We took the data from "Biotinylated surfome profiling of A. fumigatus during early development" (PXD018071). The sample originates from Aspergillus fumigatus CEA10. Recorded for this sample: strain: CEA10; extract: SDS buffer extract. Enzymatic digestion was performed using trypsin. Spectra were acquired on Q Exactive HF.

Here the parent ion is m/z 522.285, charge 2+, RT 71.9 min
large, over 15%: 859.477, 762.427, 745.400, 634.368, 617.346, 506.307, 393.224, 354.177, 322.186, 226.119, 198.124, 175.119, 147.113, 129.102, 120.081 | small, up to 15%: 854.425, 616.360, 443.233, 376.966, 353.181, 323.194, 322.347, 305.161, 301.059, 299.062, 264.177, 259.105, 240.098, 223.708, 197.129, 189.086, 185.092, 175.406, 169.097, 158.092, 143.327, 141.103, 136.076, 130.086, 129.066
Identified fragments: y1 +R at 175.119; y2 +F at 322.186; y3 +A at 393.224; y4 +L at 506.307; y5 +Q at 634.368; y6 +Q at 762.427; y7 +P at 859.477; b2 +[+42.0106]-AA at 185.092; y1-NH3 at 158.092; y2-NH3 at 305.161; y6-NH3 at 745.400; AP-CO internal at 141.103; AP internal at 169.097; PQ-CO internal at 198.124; PQ internal at 226.119; PQQ internal at 354.177; imm F at 120.081
Candidate: [+42.0106]-AAPQQLAFR
ID confidence: confident, 99%
Other possibilities: n/a
Chemical formula: C47H74N14O13
Bonds covered: 7 of 8
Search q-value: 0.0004
Protein: Eukaryotic translation initiation factor 2A (KXV57_006282, A0A9P8NJ92)
Residues: 2-10
Residues whose order the peaks leave open: A1-A2